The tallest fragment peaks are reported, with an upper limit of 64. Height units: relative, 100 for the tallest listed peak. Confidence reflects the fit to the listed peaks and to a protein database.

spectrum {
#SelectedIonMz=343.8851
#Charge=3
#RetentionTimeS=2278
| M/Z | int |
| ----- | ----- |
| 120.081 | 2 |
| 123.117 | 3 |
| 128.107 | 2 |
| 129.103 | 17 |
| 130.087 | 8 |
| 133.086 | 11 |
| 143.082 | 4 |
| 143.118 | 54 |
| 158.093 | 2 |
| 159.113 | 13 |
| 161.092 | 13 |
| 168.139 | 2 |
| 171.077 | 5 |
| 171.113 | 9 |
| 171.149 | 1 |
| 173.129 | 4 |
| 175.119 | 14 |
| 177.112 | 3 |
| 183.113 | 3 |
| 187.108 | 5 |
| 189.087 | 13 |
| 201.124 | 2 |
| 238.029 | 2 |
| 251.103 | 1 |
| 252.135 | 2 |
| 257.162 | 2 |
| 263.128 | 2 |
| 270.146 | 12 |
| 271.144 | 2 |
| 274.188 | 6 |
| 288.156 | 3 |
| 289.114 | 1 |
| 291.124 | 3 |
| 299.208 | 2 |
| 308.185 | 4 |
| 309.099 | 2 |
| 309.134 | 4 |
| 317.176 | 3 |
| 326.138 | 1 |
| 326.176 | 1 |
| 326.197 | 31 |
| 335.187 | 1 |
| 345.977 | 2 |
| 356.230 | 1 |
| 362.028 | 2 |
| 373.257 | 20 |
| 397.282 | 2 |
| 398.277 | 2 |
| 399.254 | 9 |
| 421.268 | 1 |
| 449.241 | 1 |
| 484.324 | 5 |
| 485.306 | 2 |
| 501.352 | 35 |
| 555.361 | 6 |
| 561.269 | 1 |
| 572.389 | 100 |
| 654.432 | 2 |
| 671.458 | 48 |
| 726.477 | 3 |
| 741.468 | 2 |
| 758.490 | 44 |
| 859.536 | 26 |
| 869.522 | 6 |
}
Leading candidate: AVTSVAKVVR
Match probability: 0.99
Theoretical neutral mass: 1028.6342 Da
Matched intensity: 76%
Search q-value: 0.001
From protein: Interferon alpha-inducible protein 27, mitochondrial (IFI27, P40305)
Residues: 10-19
Precursor neutral mass: 1028.633 Da
Labelled peaks: 572.389 = y5, 143.118 = a2, 671.458 = y6, 758.490 = y7, 501.352 = y4, 859.536 = y8, 373.257 = y3, 175.119 = y1, 189.087 = TS internal, 159.113 = SV-CO internal, 161.092 = TS-CO internal, 270.146 = VTS-H2O internal, 171.113 = b2, 555.361 = y5-NH3, 274.188 = y2, 484.324 = y4-NH3, 171.077 = TS-H2O internal, 187.108 = SV internal, 173.129 = VT-CO internal, 183.113 = VT-H2O internal, 288.156 = VTS internal, 299.208 = VAK internal, 257.162 = y2-NH3, 398.277 = VAKV internal, 654.432 = y6-NH3, 201.124 = VT internal, 741.468 = y7-NH3, 158.093 = y1-NH3, 421.268 = y8-H2O 2+, 356.230 = y3-NH3

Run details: The specimen is from Homo sapiens. Digestion protocol: none (no protease). For these measurements the instrument was orbitrap.